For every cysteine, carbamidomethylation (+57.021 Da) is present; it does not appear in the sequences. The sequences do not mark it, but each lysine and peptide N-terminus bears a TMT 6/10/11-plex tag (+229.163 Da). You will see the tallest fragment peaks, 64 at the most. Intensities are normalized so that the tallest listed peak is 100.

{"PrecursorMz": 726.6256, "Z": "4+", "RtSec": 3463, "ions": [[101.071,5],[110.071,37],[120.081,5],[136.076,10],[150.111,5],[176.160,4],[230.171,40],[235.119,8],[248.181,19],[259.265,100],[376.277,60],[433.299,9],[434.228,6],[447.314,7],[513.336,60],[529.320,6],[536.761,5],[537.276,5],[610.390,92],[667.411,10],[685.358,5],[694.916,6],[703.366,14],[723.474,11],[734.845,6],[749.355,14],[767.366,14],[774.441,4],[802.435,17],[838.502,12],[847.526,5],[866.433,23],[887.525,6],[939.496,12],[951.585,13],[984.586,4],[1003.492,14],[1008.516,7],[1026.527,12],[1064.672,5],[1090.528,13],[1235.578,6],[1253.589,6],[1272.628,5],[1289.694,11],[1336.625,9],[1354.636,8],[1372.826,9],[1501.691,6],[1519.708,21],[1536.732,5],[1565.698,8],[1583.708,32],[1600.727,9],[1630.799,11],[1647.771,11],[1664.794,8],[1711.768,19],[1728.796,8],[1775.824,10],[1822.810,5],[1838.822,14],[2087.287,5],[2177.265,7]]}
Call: GM(ox)MTTVHSYTNDQQILDLPHK
Conf.: 95%
Close rivals: GMM(ox)TTVHSYTNDQQILDLPHK (confidence 5%)
PTMs: oxidation on M2
Elemental formula: C120[13C]8H205N31[15N]2O39S2
Monoisotopic mass: 2902.4723 Da
Precursor error: +0.3 ppm
Intensity explained: 68%
Cleavages seen: 17 of 20
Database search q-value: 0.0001
Taxon: Bacillus subtilis
Neutral mass: 2902.473 Da
Assignments (best match): immonium Q at 101.071, immonium H at 110.071, immonium Y at 136.076, intact tag at 230.171, PH internal at 235.119, y1 at 376.277, b2 at 434.228, y2 at 513.336, b8-H2O^2 at 536.761, a3 at 537.276, y3 at 610.390, b5-CH4SO at 703.366, y4 at 723.474, b11^2 at 734.845, b5-H2O at 749.355, b5 at 767.366, b6-CH4SO at 802.435, y5 at 838.502, b6 at 866.433, b7-CH4SO at 939.496, y6 at 951.585, b7 at 1003.492, b8-CH4SO at 1026.527, y7 at 1064.672, b8 at 1090.528, b9-H2O at 1235.578, b9 at 1253.589, b10-H2O at 1336.625, b10 at 1354.636, b12-CH4SO at 1519.708, b12-H2O at 1565.698, b12 at 1583.708, b13-CH4SO at 1647.771, b13 at 1711.768, b14-CH4SO at 1775.824, b14-NH3 at 1822.810

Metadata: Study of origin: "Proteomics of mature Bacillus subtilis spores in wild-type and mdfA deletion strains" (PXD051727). The biological source of the sample is Bacillus subtilis PY79. The sample: strain: PY79; material: mature spores; extract: high pH reversed-phase peptide fraction; fraction: 4. The protein sample was treated with trypsin for digestion. Which instrument? Orbitrap Fusion.